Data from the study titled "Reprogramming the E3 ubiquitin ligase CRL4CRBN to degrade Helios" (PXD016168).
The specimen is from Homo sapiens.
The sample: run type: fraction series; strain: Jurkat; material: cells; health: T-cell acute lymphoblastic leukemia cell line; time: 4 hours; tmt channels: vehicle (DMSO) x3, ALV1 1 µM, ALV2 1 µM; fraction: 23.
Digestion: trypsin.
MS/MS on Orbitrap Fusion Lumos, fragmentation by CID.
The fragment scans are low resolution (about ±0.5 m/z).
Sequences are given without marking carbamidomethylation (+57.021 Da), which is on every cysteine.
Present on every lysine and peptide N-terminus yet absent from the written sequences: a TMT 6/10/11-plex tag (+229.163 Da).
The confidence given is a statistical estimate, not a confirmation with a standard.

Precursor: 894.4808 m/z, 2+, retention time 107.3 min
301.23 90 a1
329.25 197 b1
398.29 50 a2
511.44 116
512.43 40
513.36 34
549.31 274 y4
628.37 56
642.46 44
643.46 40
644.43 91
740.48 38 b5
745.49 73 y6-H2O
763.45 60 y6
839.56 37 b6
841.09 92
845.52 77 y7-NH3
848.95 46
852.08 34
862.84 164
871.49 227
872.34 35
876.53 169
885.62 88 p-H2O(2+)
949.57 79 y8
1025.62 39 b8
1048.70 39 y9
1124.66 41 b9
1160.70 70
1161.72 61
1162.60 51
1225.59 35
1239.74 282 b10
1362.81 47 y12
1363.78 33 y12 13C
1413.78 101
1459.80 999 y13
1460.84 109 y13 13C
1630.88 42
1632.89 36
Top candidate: VPT[Formyl]ANVSVVDLTCR
Estimated confidence: 85%
Mods: formylation on T3
Formula: C73[13C]4H131N20[15N]O25S
Precursor error: +1.1 ppm
Matched intensity: 63%
Bonds covered: 7 of 13
Protein match: Glyceraldehyde-3-phosphate dehydrogenase (GAPDH, P04406)
Neutral mass: 1786.947 Da
Stretches of unproven order: T3-N5, S7-V8, L11-R14